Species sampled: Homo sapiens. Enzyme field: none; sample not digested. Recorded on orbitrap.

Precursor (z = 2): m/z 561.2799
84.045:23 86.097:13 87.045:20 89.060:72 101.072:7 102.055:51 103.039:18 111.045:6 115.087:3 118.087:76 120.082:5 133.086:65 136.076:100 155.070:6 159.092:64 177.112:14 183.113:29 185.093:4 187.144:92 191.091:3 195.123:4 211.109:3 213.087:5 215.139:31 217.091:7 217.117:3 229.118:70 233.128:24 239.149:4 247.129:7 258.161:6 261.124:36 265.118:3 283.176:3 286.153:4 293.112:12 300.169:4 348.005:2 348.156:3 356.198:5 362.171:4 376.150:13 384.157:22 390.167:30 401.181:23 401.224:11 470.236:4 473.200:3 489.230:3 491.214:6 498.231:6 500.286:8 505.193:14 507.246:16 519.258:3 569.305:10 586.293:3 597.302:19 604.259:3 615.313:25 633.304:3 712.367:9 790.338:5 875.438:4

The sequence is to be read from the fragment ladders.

With a charge of 2+, the precursor at m/z 561.2799 amounts to 1120.545 Da as a neutral molecule.

y ions in order from the C-terminus, measured from water plus a proton (19.018):
y1 118.087: +99.069 = V
y2 247.129: +129.042 = E
y4 507.246: +260.117 = tentatively L/I + M(+15.99), or P + Y, order unknown
Spacing between the final y ion and MH+: 614.31 = a gap (residues unknown)

b ladder (N-terminus first), start = proton (1.007):
b2 215.139: +214.132 = tentatively L/I + T, order unknown
b3 401.224: +186.085 = W
b4 500.286: +99.062 = V
b5 615.313: +115.027 = D
b6 712.367: +97.054 = P
b7 875.438: +163.071 = Y
Subtract the last b ion from the whole peptide (MH+, less water): 228.10 = tentatively D + L/I, or E + V, or M + P, or N + N, order unknown

Putting the steps together: [214.132]WVDPYEV. This is not a full sequence.

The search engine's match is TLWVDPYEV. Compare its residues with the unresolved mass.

Gap 214.132 -> TL (214.132)
Total: 1120.544 Da calculated, 1120.545 Da from the precursor.

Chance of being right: 99%
Peak assignments:
imm(E-H2O): 84.05
imm(L/I): 86.10
imm(E): 102.06
y1: 118.09
imm(Y): 136.08
imm(W): 159.09
int(DP-CO): 185.09
a2: 187.14
int(DP): 213.09
b2: 215.14
y2-H2O: 229.12
int(PY-CO): 233.13
y2: 247.13
int(WV-CO): 258.16
int(PY): 261.12
int(YE-CO): 265.12
int(WV): 286.15
int(YE): 293.11
int(LW): 300.17
int(DPY): 376.15
int(PYE): 390.17
int(WVD): 401.18
b3: 401.22
y4-H2O: 489.23
b4: 500.29
int(DPYE): 505.19
y4: 507.25
b5-H2O: 597.30
y5-H2O: 604.26
b5: 615.31
b6: 712.37
b7: 875.44